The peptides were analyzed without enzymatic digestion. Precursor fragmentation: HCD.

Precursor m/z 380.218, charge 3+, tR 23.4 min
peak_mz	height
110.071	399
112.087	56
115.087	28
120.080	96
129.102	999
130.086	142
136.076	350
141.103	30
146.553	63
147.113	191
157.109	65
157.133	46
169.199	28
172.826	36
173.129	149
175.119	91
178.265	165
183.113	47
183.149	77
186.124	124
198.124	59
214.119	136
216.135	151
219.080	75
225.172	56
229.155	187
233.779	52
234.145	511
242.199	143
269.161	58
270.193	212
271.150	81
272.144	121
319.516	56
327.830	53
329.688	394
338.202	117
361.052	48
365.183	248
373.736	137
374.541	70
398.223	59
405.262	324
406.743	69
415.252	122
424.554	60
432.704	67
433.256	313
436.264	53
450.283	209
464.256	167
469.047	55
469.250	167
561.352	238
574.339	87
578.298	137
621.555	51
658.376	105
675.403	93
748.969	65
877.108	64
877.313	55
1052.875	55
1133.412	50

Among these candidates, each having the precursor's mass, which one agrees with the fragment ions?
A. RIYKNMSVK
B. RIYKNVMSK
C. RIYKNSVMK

Choose B, RIYKNVMSK. Number of matched b and y ions: 8 for A, 10 for B and 8 for C.

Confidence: very strong, 99%
Fragment assignments: immonium R-NH3 (112.087), y1-H2O (129.102), y1-NH3 (130.086), immonium Y (136.076), y1 (147.113), NV-CO internal (186.124), NV internal (214.119), y2-H2O (216.135), MS internal (219.080), y2 (234.145), a2 (242.199), b2 (270.193), b5-NH3++ (329.688), b5++ (338.202), y3 (365.183), prec-NH3+++ (374.541), a3 (405.262), b3 (433.256), y4 (464.256), b4 (561.352), y5 (578.298), b5-NH3 (658.376), b5 (675.403)